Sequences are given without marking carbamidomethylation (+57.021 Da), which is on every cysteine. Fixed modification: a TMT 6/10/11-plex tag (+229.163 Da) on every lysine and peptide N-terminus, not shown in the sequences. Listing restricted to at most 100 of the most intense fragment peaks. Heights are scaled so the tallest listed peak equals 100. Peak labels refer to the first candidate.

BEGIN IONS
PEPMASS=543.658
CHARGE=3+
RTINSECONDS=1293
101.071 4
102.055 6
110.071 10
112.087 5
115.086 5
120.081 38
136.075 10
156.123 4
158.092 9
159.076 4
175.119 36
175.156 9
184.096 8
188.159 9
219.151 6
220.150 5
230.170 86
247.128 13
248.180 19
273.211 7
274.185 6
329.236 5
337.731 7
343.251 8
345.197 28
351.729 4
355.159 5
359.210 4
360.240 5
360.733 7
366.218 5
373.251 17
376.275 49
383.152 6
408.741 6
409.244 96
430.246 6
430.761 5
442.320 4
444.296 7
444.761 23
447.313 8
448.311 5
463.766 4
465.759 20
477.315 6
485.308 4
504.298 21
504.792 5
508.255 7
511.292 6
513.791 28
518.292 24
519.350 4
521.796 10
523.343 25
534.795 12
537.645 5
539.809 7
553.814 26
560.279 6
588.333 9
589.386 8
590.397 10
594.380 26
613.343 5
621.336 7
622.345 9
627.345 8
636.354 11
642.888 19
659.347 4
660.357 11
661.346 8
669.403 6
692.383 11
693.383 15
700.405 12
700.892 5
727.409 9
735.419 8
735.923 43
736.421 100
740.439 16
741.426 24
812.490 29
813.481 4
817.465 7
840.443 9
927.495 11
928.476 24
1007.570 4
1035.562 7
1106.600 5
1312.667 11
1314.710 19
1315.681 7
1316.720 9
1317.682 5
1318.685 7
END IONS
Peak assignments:
Imm-F: 120.08
whole tag: 230.17
b1: 345.20
b2++: 351.73
y1: 376.28
b3++: 409.24
b4++: 444.76
b5++: 518.29
y2: 523.34
b6++: 553.81
y3: 594.38
b7++: 627.35
y7++: 642.89
y5: 812.49
Best hit: DKDAFAFK
Conf.: 99%
Formula: C68[13C]12H124N13[15N]3O19
Monoisotopic mass: 1627.9542 Da
Matched intensity: 35%
Bonds covered: 7 of 7
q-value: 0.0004
Protein: Vacuolar protein sorting 13 homolog C (VPS13C, A0A8V1A109)
Position in protein: 1077-1084
Taxon: Gallus gallus
Order taken from the database: none

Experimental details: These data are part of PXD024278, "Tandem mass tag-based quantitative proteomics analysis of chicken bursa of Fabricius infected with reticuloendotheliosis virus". Species: Gallus gallus. Recorded for this sample: strain: specific-pathogen-free chicken; material: bursa of Fabricius; fraction: 5. Proteins were proteolysed with trypsin. MS/MS on Q Exactive Plus, fragmentation by HCD.